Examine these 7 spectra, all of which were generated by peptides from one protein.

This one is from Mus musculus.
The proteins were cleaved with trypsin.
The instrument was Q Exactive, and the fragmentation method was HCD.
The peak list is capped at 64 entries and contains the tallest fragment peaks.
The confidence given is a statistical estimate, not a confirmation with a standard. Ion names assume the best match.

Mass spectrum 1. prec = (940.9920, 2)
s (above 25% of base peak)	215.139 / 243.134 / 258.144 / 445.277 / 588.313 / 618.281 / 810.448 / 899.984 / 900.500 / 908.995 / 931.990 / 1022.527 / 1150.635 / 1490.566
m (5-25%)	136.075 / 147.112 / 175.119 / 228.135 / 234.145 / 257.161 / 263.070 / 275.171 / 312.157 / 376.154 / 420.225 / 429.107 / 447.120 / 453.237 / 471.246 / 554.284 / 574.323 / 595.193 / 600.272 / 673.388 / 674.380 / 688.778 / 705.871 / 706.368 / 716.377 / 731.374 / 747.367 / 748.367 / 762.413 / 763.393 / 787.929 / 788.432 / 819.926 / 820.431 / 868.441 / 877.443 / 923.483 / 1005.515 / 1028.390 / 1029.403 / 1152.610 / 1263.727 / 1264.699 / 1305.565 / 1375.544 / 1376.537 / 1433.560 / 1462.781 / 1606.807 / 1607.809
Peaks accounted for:
m/z 147.112: y1
m/z 215.139: a2
m/z 243.134: b2
m/z 257.161: y2-H2O
m/z 258.144: y2-NH3
m/z 263.070: DM[+15.9949] internal
m/z 275.171: y2
m/z 376.154: IDM[+15.9949] internal
m/z 445.277: y4
m/z 453.237: b4-H2O
m/z 471.246: b4
m/z 554.284: b5-CH4SO
m/z 574.323: y5
m/z 600.272: b5-H2O
m/z 618.281: b5
m/z 673.388: y6
m/z 705.871: y12++
m/z 731.374: b6
m/z 747.367: b13++
m/z 763.393: y13++
m/z 787.929: y14-CH4SO++
m/z 788.432: y14-CH4SO++ isotope
m/z 810.448: y7
m/z 819.926: y14++
m/z 820.431: y14++ isotope
m/z 908.995: precursor-CH4SO++
m/z 931.990: precursor-H2O++
m/z 1005.515: y9-NH3
m/z 1022.527: y9
m/z 1150.635: y10
m/z 1263.727: y11
m/z 1606.807: b14
m/z 1607.809: b14 isotope
Call: EIIDM[+15.9949]IKPDHVEGIQK (confident, 99%)

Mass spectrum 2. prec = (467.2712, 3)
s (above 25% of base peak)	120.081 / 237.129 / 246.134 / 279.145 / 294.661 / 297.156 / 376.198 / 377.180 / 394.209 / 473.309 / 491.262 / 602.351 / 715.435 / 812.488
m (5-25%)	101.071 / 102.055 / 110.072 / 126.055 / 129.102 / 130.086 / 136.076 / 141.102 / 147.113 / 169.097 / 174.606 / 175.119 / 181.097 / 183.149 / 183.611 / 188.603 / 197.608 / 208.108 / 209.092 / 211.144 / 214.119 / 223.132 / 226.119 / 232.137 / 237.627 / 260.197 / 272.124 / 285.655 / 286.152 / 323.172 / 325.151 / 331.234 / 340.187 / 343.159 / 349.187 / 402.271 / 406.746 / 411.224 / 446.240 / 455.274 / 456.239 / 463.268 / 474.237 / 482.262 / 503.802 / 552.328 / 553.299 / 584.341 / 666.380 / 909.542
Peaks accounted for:
m/z 101.071: a1
m/z 102.055: imm(E)
m/z 129.102: y1-H2O
m/z 130.086: y1-NH3
m/z 141.102: PA-CO internal
m/z 147.113: y1
m/z 169.097: PA internal
m/z 183.149: PL-CO internal
m/z 208.108: b2-H2O
m/z 209.092: b2-NH3
m/z 211.144: PL internal
m/z 214.119: AAA internal
m/z 226.119: b2
m/z 260.197: y2
m/z 272.124: EAA internal
m/z 279.145: b3-H2O
m/z 297.156: b3
m/z 331.234: y3
m/z 340.187: PLE internal
m/z 343.159: EAAA internal
m/z 376.198: b4-H2O
m/z 377.180: b4-NH3
m/z 394.209: b4
m/z 402.271: y4
m/z 406.746: y8++
m/z 411.224: PLEA internal
m/z 455.274: y9++
m/z 463.268: a5
m/z 473.309: y5
m/z 474.237: b5-NH3
m/z 482.262: PLEAA internal
m/z 491.262: b5
m/z 503.802: y10++
m/z 552.328: y11++
m/z 553.299: PLEAAA internal
m/z 584.341: y6-H2O
m/z 602.351: y6
m/z 715.435: y7
m/z 812.488: y8
m/z 909.542: y9
Call: QPAPPPPLEAAALK (confident, 99%)

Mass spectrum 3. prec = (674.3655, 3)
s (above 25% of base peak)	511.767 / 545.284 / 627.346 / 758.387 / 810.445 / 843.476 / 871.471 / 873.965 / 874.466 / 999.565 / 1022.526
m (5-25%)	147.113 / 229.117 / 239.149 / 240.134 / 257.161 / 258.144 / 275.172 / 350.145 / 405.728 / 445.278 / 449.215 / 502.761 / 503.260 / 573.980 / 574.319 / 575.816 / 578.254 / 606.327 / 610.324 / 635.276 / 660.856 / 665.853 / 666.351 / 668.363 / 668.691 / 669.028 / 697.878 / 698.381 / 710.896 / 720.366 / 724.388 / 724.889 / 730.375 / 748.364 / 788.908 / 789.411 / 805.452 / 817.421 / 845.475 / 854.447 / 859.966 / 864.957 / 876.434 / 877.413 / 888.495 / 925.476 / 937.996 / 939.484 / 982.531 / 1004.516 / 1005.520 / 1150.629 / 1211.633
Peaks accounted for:
m/z 147.113: y1
m/z 229.117: ID internal
m/z 257.161: y2-H2O
m/z 258.144: y2-NH3
m/z 275.172: y2
m/z 350.145: PDH internal
m/z 405.728: y7++
m/z 445.278: y4
m/z 449.215: PDHV internal
m/z 502.761: y9-H2O++
m/z 503.260: y9-H2O++ isotope
m/z 511.767: y9++
m/z 574.319: y5
m/z 575.816: y10++
m/z 578.254: PDHVE internal
m/z 606.327: b10++
m/z 610.324: b5-NH3
m/z 627.346: b5
m/z 635.276: PDHVEG internal
m/z 665.853: b11-H2O++
m/z 666.351: b11-H2O++ isotope
m/z 668.363: precursor-H2O+++
m/z 668.691: precursor-NH3+++
m/z 669.028: precursor-NH3+++ isotope
m/z 697.878: y12++
m/z 698.381: y12++ isotope
m/z 724.388: b12++
m/z 724.889: b12++ isotope
m/z 758.387: b6
m/z 788.908: b13++
m/z 789.411: b13++ isotope
m/z 810.445: y7
m/z 817.421: b14++
m/z 843.476: a7
m/z 854.447: b7-NH3
m/z 859.966: y15-NH3++
m/z 864.957: b15-H2O++
m/z 871.471: b7
m/z 873.965: b15++
m/z 874.466: b15++ isotope
m/z 925.476: y8
m/z 937.996: b16++
m/z 982.531: b8-NH3
m/z 999.565: b8
m/z 1004.516: y9-H2O
m/z 1005.520: y9-H2O isotope
m/z 1022.526: y9
m/z 1150.629: y10
Call: REIIDMIKPDHVEGIQK (confident, 99%)

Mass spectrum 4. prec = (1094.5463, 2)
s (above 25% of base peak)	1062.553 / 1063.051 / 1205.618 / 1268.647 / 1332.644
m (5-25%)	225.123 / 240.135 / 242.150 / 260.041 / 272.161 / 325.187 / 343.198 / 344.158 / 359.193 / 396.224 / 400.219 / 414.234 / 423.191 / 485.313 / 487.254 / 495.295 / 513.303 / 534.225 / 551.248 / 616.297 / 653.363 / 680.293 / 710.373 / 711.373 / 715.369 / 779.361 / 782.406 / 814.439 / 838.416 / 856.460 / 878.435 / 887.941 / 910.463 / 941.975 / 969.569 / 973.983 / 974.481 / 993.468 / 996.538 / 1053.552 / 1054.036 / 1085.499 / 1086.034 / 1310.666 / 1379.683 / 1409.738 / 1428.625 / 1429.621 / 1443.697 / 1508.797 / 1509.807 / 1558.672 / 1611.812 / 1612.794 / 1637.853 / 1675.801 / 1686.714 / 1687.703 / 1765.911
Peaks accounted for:
m/z 225.123: b2-NH3
m/z 242.150: b2
m/z 272.161: TAV internal
m/z 325.187: b3-H2O
m/z 343.198: b3
m/z 344.158: SQQ internal
m/z 359.193: y3-CH4SO
m/z 396.224: b4-H2O
m/z 400.219: QTAV internal
m/z 414.234: b4
m/z 423.191: y3
m/z 487.254: y4-CH4SO
m/z 495.295: b5-H2O
m/z 513.303: b5
m/z 534.225: y4-NH3
m/z 551.248: y4
m/z 616.297: y5-CH4SO
m/z 653.363: PNKDVV internal
m/z 680.293: y5
m/z 710.373: b7-H2O
m/z 711.373: b7-NH3
m/z 779.361: y6
m/z 856.460: b8
m/z 878.435: y7
m/z 887.941: y15++
m/z 941.975: y17-CH4SO++
m/z 973.983: y17++
m/z 974.481: y17++ isotope
m/z 993.468: y8
m/z 1062.553: precursor-CH4SO++
m/z 1063.051: precursor-CH4SO++ isotope
m/z 1086.034: precursor-NH3++
m/z 1268.647: y11-CH4SO
m/z 1310.666: b12
m/z 1332.644: y11
m/z 1409.738: b13
m/z 1443.697: y12-NH3
m/z 1508.797: b14
m/z 1509.807: b14 isotope
m/z 1637.853: b15
m/z 1675.801: y14
m/z 1765.911: b16
Call: LQTAVSQQPNKDVVEQM[+15.9949]EK (confident, 99%)

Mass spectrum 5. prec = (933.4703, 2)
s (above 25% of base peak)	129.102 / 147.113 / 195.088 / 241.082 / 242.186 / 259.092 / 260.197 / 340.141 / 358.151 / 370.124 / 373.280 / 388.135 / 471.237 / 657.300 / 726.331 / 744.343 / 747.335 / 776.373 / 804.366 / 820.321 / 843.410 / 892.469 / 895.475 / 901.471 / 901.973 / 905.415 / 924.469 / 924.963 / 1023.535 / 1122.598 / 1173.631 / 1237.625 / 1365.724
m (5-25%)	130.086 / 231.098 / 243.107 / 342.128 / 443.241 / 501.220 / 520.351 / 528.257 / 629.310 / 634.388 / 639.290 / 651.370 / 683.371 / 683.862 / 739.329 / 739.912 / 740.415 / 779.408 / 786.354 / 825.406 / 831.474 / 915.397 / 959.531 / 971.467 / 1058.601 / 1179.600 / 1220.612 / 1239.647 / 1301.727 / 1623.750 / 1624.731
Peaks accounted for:
m/z 129.102: y1-H2O
m/z 130.086: y1-NH3
m/z 147.113: y1
m/z 231.098: a2
m/z 241.082: b2-H2O
m/z 242.186: y2-H2O
m/z 243.107: QN internal
m/z 259.092: b2
m/z 260.197: y2
m/z 370.124: b3-H2O
m/z 373.280: y3
m/z 388.135: b3
m/z 501.220: b4
m/z 520.351: y4
m/z 629.310: b5
m/z 634.388: y5
m/z 683.371: y11++
m/z 726.331: b6-H2O
m/z 739.912: y12++
m/z 740.415: y12++ isotope
m/z 744.343: b6
m/z 747.335: b12++
m/z 825.406: b7-H2O
m/z 831.474: y7-CH4SO
m/z 843.410: b7
m/z 895.475: y7
m/z 901.471: precursor-CH4SO++
m/z 901.973: precursor-CH4SO++ isotope
m/z 924.469: precursor-H2O++
m/z 924.963: precursor-NH3++
m/z 959.531: y8-CH4SO
m/z 971.467: b8
m/z 1023.535: y8
m/z 1058.601: y9-CH4SO
m/z 1122.598: y9
m/z 1173.631: y10-CH4SO
m/z 1220.612: y10-NH3
m/z 1237.625: y10
m/z 1301.727: y11-CH4SO
m/z 1365.724: y11
Call: EEELKDVQNM[+15.9949]NFLLK (confident, 99%)

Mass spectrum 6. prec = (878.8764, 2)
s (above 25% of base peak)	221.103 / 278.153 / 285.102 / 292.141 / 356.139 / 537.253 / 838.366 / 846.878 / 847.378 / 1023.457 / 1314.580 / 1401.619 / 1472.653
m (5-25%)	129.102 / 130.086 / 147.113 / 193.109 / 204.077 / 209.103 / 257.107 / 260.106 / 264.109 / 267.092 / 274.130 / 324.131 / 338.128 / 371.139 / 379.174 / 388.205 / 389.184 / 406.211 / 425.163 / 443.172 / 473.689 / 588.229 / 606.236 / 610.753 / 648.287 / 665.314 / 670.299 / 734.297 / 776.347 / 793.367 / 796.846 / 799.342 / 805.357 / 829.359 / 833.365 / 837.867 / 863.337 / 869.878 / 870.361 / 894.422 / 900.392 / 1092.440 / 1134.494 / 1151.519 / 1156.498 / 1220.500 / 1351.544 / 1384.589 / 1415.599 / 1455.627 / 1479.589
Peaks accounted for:
m/z 129.102: y1-H2O
m/z 130.086: y1-NH3
m/z 147.113: y1
m/z 209.103: HA internal
m/z 221.103: b2-CH4SO
m/z 257.107: a2
m/z 260.106: QM internal
m/z 267.092: b2-H2O
m/z 278.153: y2
m/z 285.102: b2
m/z 292.141: b3-CH4SO
m/z 338.128: b3-H2O
m/z 356.139: b3
m/z 379.174: b4-CH4SO
m/z 389.184: y3-NH3
m/z 406.211: y3
m/z 425.163: b4-H2O
m/z 443.172: b4
m/z 473.689: b8-H2O++
m/z 537.253: y4
m/z 588.229: b5-H2O
m/z 606.236: b5
m/z 610.753: b10++
m/z 648.287: y5-NH3
m/z 665.314: y5
m/z 670.299: b6-CH4SO
m/z 734.297: b6
m/z 776.347: y6-NH3
m/z 793.367: y6
m/z 796.846: y13-NH3++
m/z 799.342: b7-CH4SO
m/z 805.357: y13++
m/z 846.878: precursor-CH4SO++
m/z 847.378: precursor-CH4SO++ isotope
m/z 863.337: b7
m/z 869.878: precursor-H2O++
m/z 870.361: precursor-NH3++
m/z 894.422: y7
m/z 1023.457: y8
m/z 1092.440: b9
m/z 1134.494: y9-NH3
m/z 1151.519: y9
m/z 1156.498: b10-CH4SO
m/z 1220.500: b10
m/z 1314.580: y10
m/z 1351.544: b11
m/z 1384.589: y11-NH3
m/z 1401.619: y11
m/z 1415.599: b12-CH4SO
m/z 1455.627: y12-NH3
m/z 1472.653: y12
m/z 1479.589: b12
Call: M[+15.9949]HASYQETQQMQMK (confident, 99%)

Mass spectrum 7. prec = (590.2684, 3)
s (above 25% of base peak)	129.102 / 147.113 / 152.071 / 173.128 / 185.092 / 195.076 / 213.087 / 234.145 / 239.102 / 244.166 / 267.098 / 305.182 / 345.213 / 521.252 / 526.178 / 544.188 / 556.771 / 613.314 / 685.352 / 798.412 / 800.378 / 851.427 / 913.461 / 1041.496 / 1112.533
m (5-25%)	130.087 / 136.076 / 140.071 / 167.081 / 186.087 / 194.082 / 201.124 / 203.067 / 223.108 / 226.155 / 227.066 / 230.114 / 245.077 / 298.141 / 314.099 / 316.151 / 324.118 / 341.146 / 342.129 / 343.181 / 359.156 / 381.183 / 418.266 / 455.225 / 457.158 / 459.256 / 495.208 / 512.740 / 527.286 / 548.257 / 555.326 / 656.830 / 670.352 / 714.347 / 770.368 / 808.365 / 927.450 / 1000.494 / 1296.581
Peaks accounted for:
m/z 129.102: y1-H2O
m/z 130.087: y1-NH3
m/z 147.113: y1
m/z 185.092: a2
m/z 186.087: AN internal
m/z 195.076: b2-H2O
m/z 201.124: y4-NH3++
m/z 203.067: DS internal
m/z 213.087: b2
m/z 227.066: ED-H2O internal
m/z 234.145: y2
m/z 245.077: ED internal
m/z 298.141: DSL-H2O internal
m/z 305.182: y3
m/z 316.151: DSL internal
m/z 324.118: b3-H2O
m/z 342.129: b3
m/z 418.266: y4
m/z 455.225: y8-H2O++
m/z 457.158: b4
m/z 512.740: y9-NH3++
m/z 521.252: y9++
m/z 526.178: b5-H2O
m/z 544.188: b5
m/z 548.257: y10-NH3++
m/z 555.326: y5
m/z 556.771: y10++
m/z 613.314: y11++
m/z 656.830: y12++
m/z 670.352: y6
m/z 714.347: y13++
m/z 798.412: y7
m/z 927.450: y8
m/z 1041.496: y9
m/z 1112.533: y10
Call: [-17.0265]-QTEDSLANEQDHLASK (confident, 99%)

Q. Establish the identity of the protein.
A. Kinectin (Ktn1, Q61595).

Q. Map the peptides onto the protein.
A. QPAPPPPLEAAALK (151-164), REIIDMIKPDHVEGIQK (252-268), EIIDMIKPDHVEGIQK (253-268), MHASYQETQQMQMK (397-410), QTEDSLANEQDHLASK (621-636), EEELKDVQNMNFLLK (637-651), LQTAVSQQPNKDVVEQMEK (720-738).

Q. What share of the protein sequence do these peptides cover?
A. 7% of the protein: 95 of 1327 residues.